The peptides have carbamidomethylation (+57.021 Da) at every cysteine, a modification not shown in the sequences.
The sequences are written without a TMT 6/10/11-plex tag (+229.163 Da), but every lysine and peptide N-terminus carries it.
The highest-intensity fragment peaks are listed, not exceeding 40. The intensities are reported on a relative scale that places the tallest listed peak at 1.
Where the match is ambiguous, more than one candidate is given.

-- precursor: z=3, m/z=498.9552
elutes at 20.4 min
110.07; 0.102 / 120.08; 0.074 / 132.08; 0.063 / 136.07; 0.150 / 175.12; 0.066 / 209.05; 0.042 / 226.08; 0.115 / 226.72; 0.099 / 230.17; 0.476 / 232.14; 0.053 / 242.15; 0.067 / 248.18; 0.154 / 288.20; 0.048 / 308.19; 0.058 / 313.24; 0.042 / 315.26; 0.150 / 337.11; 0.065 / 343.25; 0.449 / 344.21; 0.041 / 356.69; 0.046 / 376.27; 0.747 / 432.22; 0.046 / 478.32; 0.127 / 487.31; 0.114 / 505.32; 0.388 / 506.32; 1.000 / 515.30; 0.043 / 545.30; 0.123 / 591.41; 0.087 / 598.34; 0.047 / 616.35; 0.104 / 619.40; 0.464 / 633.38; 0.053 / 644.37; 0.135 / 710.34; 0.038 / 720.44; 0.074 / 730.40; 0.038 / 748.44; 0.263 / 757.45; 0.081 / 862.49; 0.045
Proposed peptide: LYLENQEK
Confidence: 0.99
Modifications: only the fixed ones
Mass error: -3.9 ppm
Matched intensity: 74%
Precursor neutral mass: 1493.844 Da
Stretches of unproven order: none
Annotation: 506.32 -> b(2); 376.27 -> y(1); 230.17 -> tag ion; 619.40 -> b(3); 343.25 -> b(1); 505.32 -> y(2); 748.44 -> b(4); 315.26 -> a(1); 136.07 -> imm. Y; 478.32 -> a(2); 487.31 -> y(2)-H2O; 616.35 -> y(3)-NH3; 591.41 -> a(3); 720.44 -> a(4); 308.19 -> y(3)-H2O²⁺; 633.38 -> y(3); 730.40 -> y(4)-NH3

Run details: Sample from Arabidopsis thaliana. Sample conditions: material: whole seedlings. Proteins were subjected to digestion with trypsin. Which instrument and fragmentation? Q Exactive and HCD.